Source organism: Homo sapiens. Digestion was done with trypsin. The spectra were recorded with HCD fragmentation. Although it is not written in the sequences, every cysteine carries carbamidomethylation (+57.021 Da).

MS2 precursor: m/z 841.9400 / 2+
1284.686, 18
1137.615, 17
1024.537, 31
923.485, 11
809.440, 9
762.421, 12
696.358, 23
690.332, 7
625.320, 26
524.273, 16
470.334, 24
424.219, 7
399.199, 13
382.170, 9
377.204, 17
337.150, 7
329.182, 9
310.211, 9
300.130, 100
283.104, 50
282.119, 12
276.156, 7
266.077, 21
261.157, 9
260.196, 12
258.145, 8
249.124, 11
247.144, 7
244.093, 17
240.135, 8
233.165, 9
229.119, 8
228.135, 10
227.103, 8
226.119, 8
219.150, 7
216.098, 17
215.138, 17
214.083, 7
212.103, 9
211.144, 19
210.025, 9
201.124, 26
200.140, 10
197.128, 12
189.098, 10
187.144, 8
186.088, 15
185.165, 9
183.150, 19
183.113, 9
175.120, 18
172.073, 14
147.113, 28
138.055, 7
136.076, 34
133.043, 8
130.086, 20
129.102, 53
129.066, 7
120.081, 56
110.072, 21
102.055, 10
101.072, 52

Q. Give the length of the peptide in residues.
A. 15 residues long.

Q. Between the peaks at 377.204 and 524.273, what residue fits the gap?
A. Spacing 147.069 -> phenylalanine (F), residue mass 147.068.

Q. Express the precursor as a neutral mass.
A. 1681.865 Da = 2 × (m/z − 1.00728).

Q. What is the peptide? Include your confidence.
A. NGQVFITNLATFTEK
Confidence: 99%

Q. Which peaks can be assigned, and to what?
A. 101.072 = immonium Q; 102.055 = immonium E; 120.081 = immonium F; 129.102 = y1-H2O; 130.086 = y1-NH3; 147.113 = y1; 172.073 = b2; 186.088 = internal GQ; 187.144 = internal IT-CO; 197.128 = internal IT-H2O; 200.140 = internal QV-CO; 215.138 = internal IT; 216.098 = internal TN; 219.150 = internal VF-CO; 228.135 = internal QV; 247.144 = internal VF; 249.124 = internal TF; 258.145 = y2-H2O; 276.156 = y2; 282.119 = b3-H2O; 283.104 = b3-NH3; 300.130 = b3; 329.182 = internal ITN; 377.204 = y3; 382.170 = b4-NH3; 399.199 = b4; 524.273 = y4; 625.320 = y5; 696.358 = y6; 809.440 = y7; 923.485 = y8; 1024.537 = y9; 1137.615 = y10; 1284.686 = y11

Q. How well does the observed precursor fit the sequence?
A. A theoretical m/z of 841.9410 puts the error at -1.2 ppm.

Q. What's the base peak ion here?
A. The peak at m/z 300.130 is assigned to b3, which represents the first 3 residues (NGQ), charge 1+.